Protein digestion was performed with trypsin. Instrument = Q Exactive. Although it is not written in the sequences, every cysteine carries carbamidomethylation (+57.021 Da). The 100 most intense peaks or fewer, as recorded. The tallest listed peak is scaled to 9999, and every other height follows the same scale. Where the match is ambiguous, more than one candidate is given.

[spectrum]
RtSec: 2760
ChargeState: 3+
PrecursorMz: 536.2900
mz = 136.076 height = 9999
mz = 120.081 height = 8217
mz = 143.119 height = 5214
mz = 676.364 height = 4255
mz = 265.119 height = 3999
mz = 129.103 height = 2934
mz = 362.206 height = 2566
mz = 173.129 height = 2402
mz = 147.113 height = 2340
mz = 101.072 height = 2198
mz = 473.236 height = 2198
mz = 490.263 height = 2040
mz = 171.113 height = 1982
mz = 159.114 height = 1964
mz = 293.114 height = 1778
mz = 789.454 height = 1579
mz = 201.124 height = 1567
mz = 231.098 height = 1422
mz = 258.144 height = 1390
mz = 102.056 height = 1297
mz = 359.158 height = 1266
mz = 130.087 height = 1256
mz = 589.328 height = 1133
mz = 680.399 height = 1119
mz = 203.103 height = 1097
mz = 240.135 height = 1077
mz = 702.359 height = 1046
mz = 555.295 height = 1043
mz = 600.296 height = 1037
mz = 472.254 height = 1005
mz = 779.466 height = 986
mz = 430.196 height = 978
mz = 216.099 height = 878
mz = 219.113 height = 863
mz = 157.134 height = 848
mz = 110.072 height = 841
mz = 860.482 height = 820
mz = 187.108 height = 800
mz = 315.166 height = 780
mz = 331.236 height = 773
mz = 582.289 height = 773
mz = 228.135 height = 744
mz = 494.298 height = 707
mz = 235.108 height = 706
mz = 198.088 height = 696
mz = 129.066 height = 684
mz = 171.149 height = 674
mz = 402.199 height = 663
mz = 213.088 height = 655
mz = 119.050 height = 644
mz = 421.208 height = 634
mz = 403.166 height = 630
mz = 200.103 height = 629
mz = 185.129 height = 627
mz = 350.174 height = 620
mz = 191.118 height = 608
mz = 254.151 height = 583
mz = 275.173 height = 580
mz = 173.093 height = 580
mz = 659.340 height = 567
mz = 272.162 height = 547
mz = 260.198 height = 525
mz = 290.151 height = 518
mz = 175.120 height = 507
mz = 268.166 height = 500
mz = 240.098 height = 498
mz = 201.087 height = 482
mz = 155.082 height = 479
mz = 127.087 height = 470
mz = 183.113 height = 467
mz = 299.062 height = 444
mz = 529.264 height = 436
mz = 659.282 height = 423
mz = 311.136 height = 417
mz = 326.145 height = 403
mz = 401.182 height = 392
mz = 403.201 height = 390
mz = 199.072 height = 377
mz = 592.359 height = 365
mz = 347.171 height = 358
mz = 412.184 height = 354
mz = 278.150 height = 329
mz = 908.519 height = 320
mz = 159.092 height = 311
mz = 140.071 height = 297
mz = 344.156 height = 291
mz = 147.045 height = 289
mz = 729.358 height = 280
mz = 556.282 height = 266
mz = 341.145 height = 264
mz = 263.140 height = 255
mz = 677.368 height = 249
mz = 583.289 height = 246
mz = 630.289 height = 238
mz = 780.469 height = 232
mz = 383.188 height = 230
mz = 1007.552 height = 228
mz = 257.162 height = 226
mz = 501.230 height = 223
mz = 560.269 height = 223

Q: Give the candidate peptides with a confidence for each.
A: AVTEQAFALSVQSQK
Conf.: 99%

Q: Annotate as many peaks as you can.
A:
120.081  immonium F
143.119  a2
676.364  y6
129.103  y1-H2O
362.206  y3
147.113  y1
101.072  immonium Q
473.236  y4-NH3
490.263  y4
171.113  b2
789.454  y7
258.144  y2-NH3
102.056  immonium E
359.158  internal TEQ
130.087  y1-NH3
589.328  y5
600.296  b6
472.254  y4-H2O
430.196  internal TEQA
860.482  y8
315.166  internal SVQ
582.289  b6-H2O
402.199  internal SVQS
254.151  b3-H2O
275.173  y2
173.093  y3-NH3²⁺
659.340  y6-NH3
272.162  b3
290.151  internal AFA
529.264  b5
326.145  internal QSQ-H2O
403.201  internal SVQS M+1
347.171  internal QAF
344.156  internal QSQ
729.358  b7-H2O
341.145  internal TEQ-H2O
677.368  y6 M+1
583.289  b6-H2O M+1
383.188  b4-H2O
1007.552  y9
257.162  y2-H2O

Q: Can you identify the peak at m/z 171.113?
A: Ion: b2. m/z: 171.113. Corresponds to the first 2 residues (AV), charge 1+.